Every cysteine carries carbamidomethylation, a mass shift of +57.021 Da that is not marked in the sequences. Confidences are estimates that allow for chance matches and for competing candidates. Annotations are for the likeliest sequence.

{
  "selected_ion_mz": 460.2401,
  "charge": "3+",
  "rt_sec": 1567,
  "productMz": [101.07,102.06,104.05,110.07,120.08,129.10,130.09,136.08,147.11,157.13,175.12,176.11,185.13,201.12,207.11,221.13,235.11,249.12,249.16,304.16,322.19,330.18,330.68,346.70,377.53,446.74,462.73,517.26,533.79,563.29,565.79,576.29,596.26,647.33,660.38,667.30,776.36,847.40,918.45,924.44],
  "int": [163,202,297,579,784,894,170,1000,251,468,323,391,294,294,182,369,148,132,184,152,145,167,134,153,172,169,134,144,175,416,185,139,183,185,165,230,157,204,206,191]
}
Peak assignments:
175.12,y1
207.11,y3(2+)
576.29,y4
647.33,y5
776.36,y6
847.40,y7
918.45,y8
185.13,b2
157.13,a2
102.06,imm. E
110.07,imm. H
136.08,imm. Y
Match: ALLYAAEAYHTR (85%)
Modified residues: none
Elemental formula: C63H95N17O18
Calculated monoisotopic mass: 1377.7041 Da
Share of listed intensity explained: 36%

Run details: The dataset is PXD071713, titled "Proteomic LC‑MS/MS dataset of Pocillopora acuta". Organism of origin: Pocillopora acuta. Sample conditions: material: whole larvae (pool of 10); time: planula larva. The proteins were cleaved with trypsin. Run on Q Exactive HF, fragmented with HCD.